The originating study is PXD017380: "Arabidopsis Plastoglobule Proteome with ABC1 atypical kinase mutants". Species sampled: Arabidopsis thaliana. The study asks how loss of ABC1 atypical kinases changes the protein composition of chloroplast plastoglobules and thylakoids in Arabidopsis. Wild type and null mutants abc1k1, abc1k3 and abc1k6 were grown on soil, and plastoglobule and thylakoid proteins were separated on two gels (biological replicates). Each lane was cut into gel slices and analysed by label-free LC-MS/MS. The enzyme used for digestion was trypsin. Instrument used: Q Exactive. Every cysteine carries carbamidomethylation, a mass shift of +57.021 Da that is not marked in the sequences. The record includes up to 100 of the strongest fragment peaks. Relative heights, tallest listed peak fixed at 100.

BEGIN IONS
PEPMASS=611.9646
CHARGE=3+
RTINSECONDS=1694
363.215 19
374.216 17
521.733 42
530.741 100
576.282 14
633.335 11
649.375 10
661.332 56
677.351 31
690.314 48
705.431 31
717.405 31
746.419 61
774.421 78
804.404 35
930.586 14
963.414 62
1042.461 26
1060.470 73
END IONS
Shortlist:
1) PPPAPSGGLPGTDNSDQAR [0.90]
PTMs: none
Monoisotopic mass: 1832.8653 Da
Precursor error: +3.6 ppm
Matched intensity: 77%
Measured neutral mass: 1832.872 Da
Termini: one end was not made by the enzyme
Annotation: y3 = 374.216, y10-H2O^2 = 521.733, y10^2 = 530.741, y5 = 576.282, a8 = 633.335, b8 = 661.332, y6 = 690.314, a9 = 746.419, b9 = 774.421, y9 = 963.414, y10-H2O = 1042.461, y10 = 1060.470